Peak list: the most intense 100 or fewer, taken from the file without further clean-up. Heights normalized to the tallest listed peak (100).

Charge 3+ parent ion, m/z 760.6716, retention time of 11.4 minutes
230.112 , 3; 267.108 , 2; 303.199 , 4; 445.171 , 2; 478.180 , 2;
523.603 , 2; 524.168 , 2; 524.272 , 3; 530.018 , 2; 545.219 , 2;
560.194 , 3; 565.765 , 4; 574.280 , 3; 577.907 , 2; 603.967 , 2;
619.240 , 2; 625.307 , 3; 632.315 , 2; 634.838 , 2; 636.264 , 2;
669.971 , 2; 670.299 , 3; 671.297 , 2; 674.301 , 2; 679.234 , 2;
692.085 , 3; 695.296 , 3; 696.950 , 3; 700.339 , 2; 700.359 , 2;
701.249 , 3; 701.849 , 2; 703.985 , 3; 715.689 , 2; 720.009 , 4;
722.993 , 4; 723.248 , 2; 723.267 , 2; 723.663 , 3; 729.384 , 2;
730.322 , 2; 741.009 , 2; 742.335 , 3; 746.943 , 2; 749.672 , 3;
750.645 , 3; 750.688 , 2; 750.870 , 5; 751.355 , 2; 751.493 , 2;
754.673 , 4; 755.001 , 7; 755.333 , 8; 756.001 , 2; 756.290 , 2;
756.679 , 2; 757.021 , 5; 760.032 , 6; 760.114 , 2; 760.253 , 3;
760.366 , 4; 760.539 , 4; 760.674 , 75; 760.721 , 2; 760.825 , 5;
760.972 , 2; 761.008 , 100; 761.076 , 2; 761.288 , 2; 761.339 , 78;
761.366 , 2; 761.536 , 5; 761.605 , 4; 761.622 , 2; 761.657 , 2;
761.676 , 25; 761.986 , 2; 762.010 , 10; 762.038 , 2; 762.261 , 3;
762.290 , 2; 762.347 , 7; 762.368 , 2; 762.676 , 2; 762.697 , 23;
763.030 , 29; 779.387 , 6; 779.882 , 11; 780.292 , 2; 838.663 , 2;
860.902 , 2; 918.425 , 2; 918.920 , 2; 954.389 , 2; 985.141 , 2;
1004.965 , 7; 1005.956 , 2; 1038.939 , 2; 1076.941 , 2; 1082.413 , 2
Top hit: GGGTGDDYGTHNTRGGGGMTGAVGK
Estimated confidence: 0.90
Modifications: none
Share of listed intensity explained: 24%
Cleavages seen: 9 of 24
Protein match: Dehydrin DHN3 (DHN, A0A1S2Z0P8)
Position in protein: 79-103
Species: Cicer arietinum
Fragment annotation: y(3)+ = 303.199, y(12)++ = 524.272, y(15)++ = 700.339, y(16)++ = 750.870, y(17)++ = 779.387, y(18)++ = 860.902, y(19)++ = 918.425, b(6)+ = 445.171, b(7)+ = 560.194, b(8)+ = 723.267, b(9)+ = 780.292, b(14)++ = 695.296, b(23)++ = 1038.939, parent-H2O+++ = 754.673, parent-NH3+++ = 755.001, parent+++ = 760.674, int(TGA) = 230.112, parent-NH3+++ M+1 = 755.333, y(17)++ M+1 = 779.882, y(19)++ M+1 = 918.920

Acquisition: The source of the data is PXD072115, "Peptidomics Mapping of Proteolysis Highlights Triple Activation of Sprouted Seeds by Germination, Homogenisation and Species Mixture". Endogenous peptides loaded on EvoTips; EvoSep One 30 samples-per-day method on a C18 Endurance column (15 cm), 44 min gradient; timsTOF Pro positive mode with TIMS and PASEF data-dependent acquisition, m/z 100-1700. Spectrometer: timsTOF Pro.